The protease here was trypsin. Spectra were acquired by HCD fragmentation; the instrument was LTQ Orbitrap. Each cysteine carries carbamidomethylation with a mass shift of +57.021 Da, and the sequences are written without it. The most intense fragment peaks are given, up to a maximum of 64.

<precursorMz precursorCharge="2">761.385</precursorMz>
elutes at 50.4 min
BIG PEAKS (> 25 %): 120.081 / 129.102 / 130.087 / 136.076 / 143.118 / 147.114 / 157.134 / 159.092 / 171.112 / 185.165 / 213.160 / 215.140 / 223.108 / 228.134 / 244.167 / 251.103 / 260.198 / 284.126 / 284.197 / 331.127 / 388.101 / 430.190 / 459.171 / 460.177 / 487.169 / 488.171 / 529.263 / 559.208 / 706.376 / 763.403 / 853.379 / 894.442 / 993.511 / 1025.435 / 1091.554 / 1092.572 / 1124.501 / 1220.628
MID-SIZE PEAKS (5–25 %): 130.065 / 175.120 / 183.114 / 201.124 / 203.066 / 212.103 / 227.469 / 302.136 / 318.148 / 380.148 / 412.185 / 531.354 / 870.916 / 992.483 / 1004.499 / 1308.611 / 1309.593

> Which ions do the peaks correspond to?
ion	m/z
y1	147.114
y2	260.198
y6	706.376
y7	763.403
y8	894.442
y9	993.511
y10	1092.572
y12	1220.628
b2	203.066
b3	302.136
b5	430.190
b6	529.263
y1-18	129.102
y1-17	130.087
b3-18	284.126
b5-18	412.185
int(VGA)	228.134
int(GPY)	318.148
imm. Y	136.076

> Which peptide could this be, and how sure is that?
DSVGAVVMGPYADLK
Confidence: high
Runners-up: none in contention